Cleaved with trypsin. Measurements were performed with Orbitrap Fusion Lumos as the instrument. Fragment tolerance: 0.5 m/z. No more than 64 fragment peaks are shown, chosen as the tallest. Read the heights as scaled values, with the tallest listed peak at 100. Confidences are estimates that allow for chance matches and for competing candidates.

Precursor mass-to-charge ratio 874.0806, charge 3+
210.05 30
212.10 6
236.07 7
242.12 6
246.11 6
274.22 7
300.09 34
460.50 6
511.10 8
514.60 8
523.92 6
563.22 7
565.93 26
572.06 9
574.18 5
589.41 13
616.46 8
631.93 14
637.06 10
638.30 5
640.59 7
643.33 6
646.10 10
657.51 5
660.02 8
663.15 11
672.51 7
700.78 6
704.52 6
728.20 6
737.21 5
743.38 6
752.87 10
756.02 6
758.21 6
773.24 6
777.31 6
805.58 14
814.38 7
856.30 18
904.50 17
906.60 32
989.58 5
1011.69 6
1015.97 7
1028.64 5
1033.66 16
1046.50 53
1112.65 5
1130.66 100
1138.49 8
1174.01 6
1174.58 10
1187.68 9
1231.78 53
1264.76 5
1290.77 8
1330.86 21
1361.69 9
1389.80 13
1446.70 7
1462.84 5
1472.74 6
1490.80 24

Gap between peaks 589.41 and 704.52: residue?
The peaks are 115.11 apart, matching aspartate (D) with residue mass 115.03.

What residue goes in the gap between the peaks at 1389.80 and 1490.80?
gap=101.00; residue=threonine (T); residue mass=101.05

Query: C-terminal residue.
R = arginine.

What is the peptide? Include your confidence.
SWAGSDRDGNPFVTPEVTDETLAR
Posterior probability: 99%

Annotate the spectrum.
b2 at 274.22, y4 at 460.50, b10(2+) at 523.92, y10(2+) at 565.93, y5 at 589.41, y11(2+) at 616.46, b12-H2O(2+) at 637.06, b12(2+) at 646.10, y6 at 704.52, b7-NH3 at 743.38, y7 at 805.58, a9 or y8 at 904.50, b10-H2O at 1028.64, y9 at 1033.66, b10 at 1046.50, y10-H2O at 1112.65, y10 at 1130.66, y21(2+) at 1138.49, y11 at 1231.78, b12 at 1290.77, y12 at 1330.86, b13 at 1389.80, b14-H2O at 1472.74, b14 at 1490.80

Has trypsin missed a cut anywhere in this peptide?
Count: 1. Location: after R7.

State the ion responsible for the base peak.
What appears at m/z 1130.66 is y10, namely the last 10 residues (PEVTDETLAR), charge 1+.